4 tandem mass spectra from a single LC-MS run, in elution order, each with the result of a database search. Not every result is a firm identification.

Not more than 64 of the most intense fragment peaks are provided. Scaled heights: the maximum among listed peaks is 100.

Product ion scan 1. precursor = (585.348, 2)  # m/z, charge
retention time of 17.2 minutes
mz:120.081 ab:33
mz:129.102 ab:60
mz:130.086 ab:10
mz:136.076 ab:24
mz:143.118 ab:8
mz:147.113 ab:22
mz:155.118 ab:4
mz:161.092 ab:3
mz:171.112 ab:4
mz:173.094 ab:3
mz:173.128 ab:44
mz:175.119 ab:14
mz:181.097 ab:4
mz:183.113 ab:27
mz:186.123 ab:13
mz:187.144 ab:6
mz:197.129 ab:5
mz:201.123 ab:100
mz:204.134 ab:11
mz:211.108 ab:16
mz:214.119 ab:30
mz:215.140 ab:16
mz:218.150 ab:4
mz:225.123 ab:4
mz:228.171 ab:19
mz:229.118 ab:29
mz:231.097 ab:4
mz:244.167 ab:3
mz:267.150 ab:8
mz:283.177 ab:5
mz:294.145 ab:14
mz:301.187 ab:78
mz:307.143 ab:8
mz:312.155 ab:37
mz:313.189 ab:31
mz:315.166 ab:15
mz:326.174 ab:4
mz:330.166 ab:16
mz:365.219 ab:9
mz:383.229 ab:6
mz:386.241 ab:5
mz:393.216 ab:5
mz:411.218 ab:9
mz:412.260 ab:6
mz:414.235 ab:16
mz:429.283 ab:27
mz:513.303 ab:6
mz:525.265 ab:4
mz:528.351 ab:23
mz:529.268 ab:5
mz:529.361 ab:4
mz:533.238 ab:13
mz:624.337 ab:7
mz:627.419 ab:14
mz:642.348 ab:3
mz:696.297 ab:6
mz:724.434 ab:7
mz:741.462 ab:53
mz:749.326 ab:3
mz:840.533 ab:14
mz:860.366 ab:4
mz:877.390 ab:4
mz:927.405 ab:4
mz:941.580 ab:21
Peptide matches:
1. ELSVNVVKPGK (75%)
Peak identities:
mz:120.081 ab:33 [?]
mz:129.102 ab:60 [y1-H2O]
mz:130.086 ab:10 [y1-NH3]
mz:136.076 ab:24 [?]
mz:143.118 ab:8 [?]
mz:147.113 ab:22 [y1]
mz:155.118 ab:4 [?]
mz:161.092 ab:3 [?]
mz:171.112 ab:4 [?]
mz:173.094 ab:3 [?]
mz:173.128 ab:44 [?]
mz:175.119 ab:14 [?]
mz:181.097 ab:4 [?]
mz:183.113 ab:27 [?]
mz:186.123 ab:13 [y2-H2O]
mz:187.144 ab:6 [?]
mz:197.129 ab:5 [?]
mz:201.123 ab:100 [?]
mz:204.134 ab:11 [y2]
mz:211.108 ab:16 [?]
mz:214.119 ab:30 [?]
mz:215.140 ab:16 [a2]
mz:218.150 ab:4 [?]
mz:225.123 ab:4 [b2-H2O]
mz:228.171 ab:19 [?]
mz:229.118 ab:29 [?]
mz:231.097 ab:4 [?]
mz:244.167 ab:3 [?]
mz:267.150 ab:8 [?]
mz:283.177 ab:5 [y3-H2O]
mz:294.145 ab:14 [?]
mz:301.187 ab:78 [y3]
mz:307.143 ab:8 [?]
mz:312.155 ab:37 [b3-H2O]
mz:313.189 ab:31 [VNV internal]
mz:315.166 ab:15 [?]
mz:326.174 ab:4 [?]
mz:330.166 ab:16 [b3]
mz:365.219 ab:9 [?]
mz:383.229 ab:6 [?]
mz:386.241 ab:5 [?]
mz:393.216 ab:5 [?]
mz:411.218 ab:9 [?]
mz:412.260 ab:6 [y4-NH3]
mz:414.235 ab:16 [LSVN internal]
mz:429.283 ab:27 [y4]
mz:513.303 ab:6 [?]
mz:525.265 ab:4 [b5-H2O]
mz:528.351 ab:23 [y5]
mz:529.268 ab:5 [?]
mz:529.361 ab:4 [?]
mz:533.238 ab:13 [?]
mz:624.337 ab:7 [b6-H2O]
mz:627.419 ab:14 [y6]
mz:642.348 ab:3 [b6]
mz:696.297 ab:6 [?]
mz:724.434 ab:7 [y7-NH3]
mz:741.462 ab:53 [y7]
mz:749.326 ab:3 [?]
mz:840.533 ab:14 [y8]
mz:860.366 ab:4 [?]
mz:877.390 ab:4 [?]
mz:927.405 ab:4 [?]
mz:941.580 ab:21 [?]

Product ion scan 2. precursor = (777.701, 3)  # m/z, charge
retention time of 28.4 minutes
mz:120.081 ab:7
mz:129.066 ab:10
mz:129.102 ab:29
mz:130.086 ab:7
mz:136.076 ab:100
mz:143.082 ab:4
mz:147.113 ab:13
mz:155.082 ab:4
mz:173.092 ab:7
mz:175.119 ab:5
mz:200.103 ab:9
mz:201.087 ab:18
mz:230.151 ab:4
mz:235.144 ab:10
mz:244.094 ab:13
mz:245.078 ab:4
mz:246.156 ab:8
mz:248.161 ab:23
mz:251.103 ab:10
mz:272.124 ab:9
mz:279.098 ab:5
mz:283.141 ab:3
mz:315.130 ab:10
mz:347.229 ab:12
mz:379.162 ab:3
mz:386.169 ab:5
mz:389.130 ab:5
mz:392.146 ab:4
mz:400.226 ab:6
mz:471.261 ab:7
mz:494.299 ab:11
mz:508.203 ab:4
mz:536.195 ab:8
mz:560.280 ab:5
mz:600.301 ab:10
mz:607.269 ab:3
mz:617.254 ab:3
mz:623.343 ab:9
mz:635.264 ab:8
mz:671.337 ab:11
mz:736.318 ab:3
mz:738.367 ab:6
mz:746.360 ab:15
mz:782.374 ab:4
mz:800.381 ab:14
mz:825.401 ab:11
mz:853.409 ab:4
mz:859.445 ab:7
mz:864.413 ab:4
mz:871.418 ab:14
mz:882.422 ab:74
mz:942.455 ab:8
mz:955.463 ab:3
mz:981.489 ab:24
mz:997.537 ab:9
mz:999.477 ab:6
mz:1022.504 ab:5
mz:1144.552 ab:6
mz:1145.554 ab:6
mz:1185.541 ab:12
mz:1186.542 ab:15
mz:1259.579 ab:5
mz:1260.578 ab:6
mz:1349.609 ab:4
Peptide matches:
1. GDKVAEAEAAGADYVGSDEFVTK isolated at M+2 (99%)
Peak identities:
mz:120.081 ab:7 [immonium F]
mz:129.066 ab:10 [AG internal]
mz:129.102 ab:29 [y1-H2O]
mz:130.086 ab:7 [y1-NH3]
mz:136.076 ab:100 [immonium Y]
mz:143.082 ab:4 [AA internal]
mz:147.113 ab:13 [y1]
mz:155.082 ab:4 [?]
mz:173.092 ab:7 [AE-CO internal]
mz:175.119 ab:5 [?]
mz:200.103 ab:9 [AAG internal]
mz:201.087 ab:18 [AE internal]
mz:230.151 ab:4 [y2-H2O]
mz:235.144 ab:10 [?]
mz:244.094 ab:13 [GAD internal]
mz:245.078 ab:4 [DE internal]
mz:246.156 ab:8 [?]
mz:248.161 ab:23 [y2]
mz:251.103 ab:10 [DY-CO internal]
mz:272.124 ab:9 [AEA internal]
mz:279.098 ab:5 [DY internal]
mz:283.141 ab:3 [b3-H2O]
mz:315.130 ab:10 [AGAD internal]
mz:347.229 ab:12 [y3]
mz:379.162 ab:3 [?]
mz:386.169 ab:5 [?]
mz:389.130 ab:5 [GSDE internal]
mz:392.146 ab:4 [DEF internal]
mz:400.226 ab:6 [?]
mz:471.261 ab:7 [b5]
mz:494.299 ab:11 [y4]
mz:508.203 ab:4 [?]
mz:536.195 ab:8 [?]
mz:560.280 ab:5 [?]
mz:600.301 ab:10 [b6]
mz:607.269 ab:3 [?]
mz:617.254 ab:3 [?]
mz:623.343 ab:9 [y5]
mz:635.264 ab:8 [?]
mz:671.337 ab:11 [b7]
mz:736.318 ab:3 [?]
mz:738.367 ab:6 [y6]
mz:746.360 ab:15 [?]
mz:782.374 ab:4 [b8-H2O]
mz:800.381 ab:14 [b8]
mz:825.401 ab:11 [y7]
mz:853.409 ab:4 [b9-H2O]
mz:859.445 ab:7 [?]
mz:864.413 ab:4 [y8-H2O]
mz:871.418 ab:14 [b9]
mz:882.422 ab:74 [y8]
mz:942.455 ab:8 [b10]
mz:955.463 ab:3 [?]
mz:981.489 ab:24 [y9]
mz:997.537 ab:9 [?]
mz:999.477 ab:6 [b11]
mz:1022.504 ab:5 [?]
mz:1144.552 ab:6 [y10]
mz:1145.554 ab:6 [y10 13C]
mz:1185.541 ab:12 [b13]
mz:1186.542 ab:15 [b13 13C]
mz:1259.579 ab:5 [y11]
mz:1260.578 ab:6 [y11 13C]
mz:1349.609 ab:4 [?]

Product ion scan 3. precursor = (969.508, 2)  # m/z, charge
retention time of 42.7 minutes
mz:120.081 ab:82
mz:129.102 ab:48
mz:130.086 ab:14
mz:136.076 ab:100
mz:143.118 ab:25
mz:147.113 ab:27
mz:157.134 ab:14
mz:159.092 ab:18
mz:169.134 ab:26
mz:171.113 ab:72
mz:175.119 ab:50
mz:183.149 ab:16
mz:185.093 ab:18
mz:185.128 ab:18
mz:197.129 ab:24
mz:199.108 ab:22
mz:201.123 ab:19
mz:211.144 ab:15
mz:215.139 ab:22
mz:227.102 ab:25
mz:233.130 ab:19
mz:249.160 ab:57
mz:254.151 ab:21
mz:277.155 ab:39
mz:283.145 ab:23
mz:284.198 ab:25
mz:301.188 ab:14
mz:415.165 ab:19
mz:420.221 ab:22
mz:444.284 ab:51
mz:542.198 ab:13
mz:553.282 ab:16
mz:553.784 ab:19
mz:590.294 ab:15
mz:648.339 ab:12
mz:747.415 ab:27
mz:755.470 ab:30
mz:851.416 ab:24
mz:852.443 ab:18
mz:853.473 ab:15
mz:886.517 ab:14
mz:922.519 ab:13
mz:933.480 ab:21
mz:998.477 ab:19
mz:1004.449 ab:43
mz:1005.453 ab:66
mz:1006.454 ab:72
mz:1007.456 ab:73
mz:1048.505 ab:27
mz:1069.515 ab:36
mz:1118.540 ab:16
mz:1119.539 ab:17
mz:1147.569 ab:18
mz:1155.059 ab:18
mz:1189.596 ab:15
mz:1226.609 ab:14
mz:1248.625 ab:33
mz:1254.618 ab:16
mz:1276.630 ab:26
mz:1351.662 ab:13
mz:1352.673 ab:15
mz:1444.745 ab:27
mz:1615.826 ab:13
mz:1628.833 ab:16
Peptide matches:
1. YIIGTISGMDMPLTPSLK isolated at M+1 (90%)
Peak identities:
mz:120.081 ab:82 [?]
mz:129.102 ab:48 [y1-H2O]
mz:130.086 ab:14 [y1-NH3]
mz:136.076 ab:100 [immonium Y]
mz:143.118 ab:25 [?]
mz:147.113 ab:27 [y1]
mz:157.134 ab:14 [?]
mz:159.092 ab:18 [?]
mz:169.134 ab:26 [?]
mz:171.113 ab:72 [?]
mz:175.119 ab:50 [?]
mz:183.149 ab:16 [?]
mz:185.093 ab:18 [?]
mz:185.128 ab:18 [?]
mz:197.129 ab:24 [?]
mz:199.108 ab:22 [?]
mz:201.123 ab:19 [?]
mz:211.144 ab:15 [?]
mz:215.139 ab:22 [?]
mz:227.102 ab:25 [?]
mz:233.130 ab:19 [?]
mz:249.160 ab:57 [a2]
mz:254.151 ab:21 [?]
mz:277.155 ab:39 [b2]
mz:283.145 ab:23 [?]
mz:284.198 ab:25 [IIG internal]
mz:301.188 ab:14 [?]
mz:415.165 ab:19 [?]
mz:420.221 ab:22 [?]
mz:444.284 ab:51 [y4]
mz:542.198 ab:13 [?]
mz:553.282 ab:16 [?]
mz:553.784 ab:19 [?]
mz:590.294 ab:15 [?]
mz:648.339 ab:12 [?]
mz:747.415 ab:27 [?]
mz:755.470 ab:30 [y7]
mz:851.416 ab:24 [?]
mz:852.443 ab:18 [?]
mz:853.473 ab:15 [?]
mz:886.517 ab:14 [y8]
mz:922.519 ab:13 [?]
mz:933.480 ab:21 [?]
mz:998.477 ab:19 [?]
mz:1004.449 ab:43 [?]
mz:1005.453 ab:66 [?]
mz:1006.454 ab:72 [?]
mz:1007.456 ab:73 [?]
mz:1048.505 ab:27 [?]
mz:1069.515 ab:36 [?]
mz:1118.540 ab:16 [?]
mz:1119.539 ab:17 [?]
mz:1147.569 ab:18 [?]
mz:1155.059 ab:18 [?]
mz:1189.596 ab:15 [y11]
mz:1226.609 ab:14 [?]
mz:1248.625 ab:33 [?]
mz:1254.618 ab:16 [?]
mz:1276.630 ab:26 [y12]
mz:1351.662 ab:13 [?]
mz:1352.673 ab:15 [?]
mz:1444.745 ab:27 [?]
mz:1615.826 ab:13 [?]
mz:1628.833 ab:16 [?]

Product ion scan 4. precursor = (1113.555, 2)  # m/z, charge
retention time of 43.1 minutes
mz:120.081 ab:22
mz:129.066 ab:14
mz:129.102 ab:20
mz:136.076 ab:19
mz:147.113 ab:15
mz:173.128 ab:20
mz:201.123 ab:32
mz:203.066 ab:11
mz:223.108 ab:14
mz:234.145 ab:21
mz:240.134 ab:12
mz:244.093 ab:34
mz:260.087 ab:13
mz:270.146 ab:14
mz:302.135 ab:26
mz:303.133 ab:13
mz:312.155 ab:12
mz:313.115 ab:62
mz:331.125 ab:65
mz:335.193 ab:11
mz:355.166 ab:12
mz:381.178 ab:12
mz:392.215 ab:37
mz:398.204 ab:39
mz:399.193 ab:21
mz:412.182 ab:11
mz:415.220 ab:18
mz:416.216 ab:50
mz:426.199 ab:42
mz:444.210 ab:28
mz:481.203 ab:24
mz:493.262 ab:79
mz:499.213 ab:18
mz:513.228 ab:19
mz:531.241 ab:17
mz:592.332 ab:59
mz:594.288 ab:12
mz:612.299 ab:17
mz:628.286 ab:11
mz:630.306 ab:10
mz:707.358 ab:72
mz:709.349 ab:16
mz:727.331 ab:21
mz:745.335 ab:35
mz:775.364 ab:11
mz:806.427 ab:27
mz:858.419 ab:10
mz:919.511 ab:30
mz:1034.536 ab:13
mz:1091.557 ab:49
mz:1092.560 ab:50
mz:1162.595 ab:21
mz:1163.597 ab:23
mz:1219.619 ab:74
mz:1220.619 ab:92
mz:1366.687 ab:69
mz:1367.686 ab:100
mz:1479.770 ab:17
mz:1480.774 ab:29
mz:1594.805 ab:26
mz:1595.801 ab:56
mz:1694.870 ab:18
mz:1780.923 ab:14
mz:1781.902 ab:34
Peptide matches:
1. AGDSISVDIFGAGDLVDVTGTSK isolated at M+2 (99%)
Peak identities:
mz:120.081 ab:22 [immonium F]
mz:129.066 ab:14 [b2]
mz:129.102 ab:20 [y1-H2O]
mz:136.076 ab:19 [?]
mz:147.113 ab:15 [y1]
mz:173.128 ab:20 [SI-CO internal]
mz:201.123 ab:32 [SI internal]
mz:203.066 ab:11 [DS internal]
mz:223.108 ab:14 [?]
mz:234.145 ab:21 [y2]
mz:240.134 ab:12 [?]
mz:244.093 ab:34 [b3]
mz:260.087 ab:13 [GDS internal]
mz:270.146 ab:14 [?]
mz:302.135 ab:26 [SVD internal]
mz:303.133 ab:13 [a4]
mz:312.155 ab:12 [?]
mz:313.115 ab:62 [b4-H2O]
mz:331.125 ab:65 [b4]
mz:335.193 ab:11 [y3]
mz:355.166 ab:12 [?]
mz:381.178 ab:12 [?]
mz:392.215 ab:37 [y4]
mz:398.204 ab:39 [?]
mz:399.193 ab:21 [?]
mz:412.182 ab:11 [?]
mz:415.220 ab:18 [ISVD internal]
mz:416.216 ab:50 [a5]
mz:426.199 ab:42 [b5-H2O]
mz:444.210 ab:28 [b5]
mz:481.203 ab:24 [?]
mz:493.262 ab:79 [y5]
mz:499.213 ab:18 [?]
mz:513.228 ab:19 [b6-H2O]
mz:531.241 ab:17 [b6]
mz:592.332 ab:59 [y6]
mz:594.288 ab:12 [?]
mz:612.299 ab:17 [b7-H2O]
mz:628.286 ab:11 [?]
mz:630.306 ab:10 [b7]
mz:707.358 ab:72 [y7]
mz:709.349 ab:16 [?]
mz:727.331 ab:21 [b8-H2O]
mz:745.335 ab:35 [b8]
mz:775.364 ab:11 [?]
mz:806.427 ab:27 [y8]
mz:858.419 ab:10 [b9]
mz:919.511 ab:30 [y9]
mz:1034.536 ab:13 [y10]
mz:1091.557 ab:49 [y11]
mz:1092.560 ab:50 [y11 13C]
mz:1162.595 ab:21 [y12]
mz:1163.597 ab:23 [y12 13C]
mz:1219.619 ab:74 [y13]
mz:1220.619 ab:92 [y13 13C]
mz:1366.687 ab:69 [y14]
mz:1367.686 ab:100 [y14 13C]
mz:1479.770 ab:17 [y15]
mz:1480.774 ab:29 [y15 13C]
mz:1594.805 ab:26 [y16]
mz:1595.801 ab:56 [y16 13C]
mz:1694.870 ab:18 [?]
mz:1780.923 ab:14 [?]
mz:1781.902 ab:34 [?]

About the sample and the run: The peptides come from proteins digested with trypsin. Which instrument and fragmentation? Q Exactive HF and HCD.